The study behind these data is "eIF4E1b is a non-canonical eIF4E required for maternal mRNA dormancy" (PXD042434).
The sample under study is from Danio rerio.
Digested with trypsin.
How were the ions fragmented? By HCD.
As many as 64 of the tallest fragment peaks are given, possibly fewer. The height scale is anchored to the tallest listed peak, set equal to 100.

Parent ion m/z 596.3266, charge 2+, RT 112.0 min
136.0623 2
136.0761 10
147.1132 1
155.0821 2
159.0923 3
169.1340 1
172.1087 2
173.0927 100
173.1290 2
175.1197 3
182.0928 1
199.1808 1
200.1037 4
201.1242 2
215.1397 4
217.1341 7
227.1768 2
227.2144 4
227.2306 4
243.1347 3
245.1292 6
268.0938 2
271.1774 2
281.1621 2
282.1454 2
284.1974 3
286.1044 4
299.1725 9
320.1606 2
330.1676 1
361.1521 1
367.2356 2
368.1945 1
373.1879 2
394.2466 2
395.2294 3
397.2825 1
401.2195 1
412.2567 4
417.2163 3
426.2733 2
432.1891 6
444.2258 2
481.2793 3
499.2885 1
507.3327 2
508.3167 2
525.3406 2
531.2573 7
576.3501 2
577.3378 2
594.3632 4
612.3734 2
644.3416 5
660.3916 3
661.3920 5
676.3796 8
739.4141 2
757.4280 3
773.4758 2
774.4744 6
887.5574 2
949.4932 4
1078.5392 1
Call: QAVLLSYPFPG
Posterior probability: 99%
Chemical formula: C58H86N12O15
Intensity explained: 65%
Cleavages seen: 8 of 10
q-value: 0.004
Precursor neutral mass: 1190.639 Da
Peaks accounted for:
* 136.08 = imm. Y
* 155.08 = y2-18
* 172.11 = a2
* 173.09 = y2
* 173.13 = internal-LS-28
* 182.09 = b2-18
* 199.18 = internal-LL-28
* 200.10 = b2
* 201.12 = internal-LS
* 217.13 = internal-PF-28
* 227.18 = internal-LL
* 245.13 = internal-PF
* 271.18 = a3
* 281.16 = b3-18
* 282.15 = b3-17
* 284.20 = internal-AVL
* 299.17 = b3
* 320.16 = y3
* 394.25 = b4-18
* 395.23 = b4-17
* 397.28 = internal-AVLL
* 412.26 = b4
* 417.22 = y4
* 507.33 = b5-18
* 508.32 = b5-17
* 525.34 = b5
* 594.36 = b6-18
* 612.37 = b6
* 757.43 = b7-18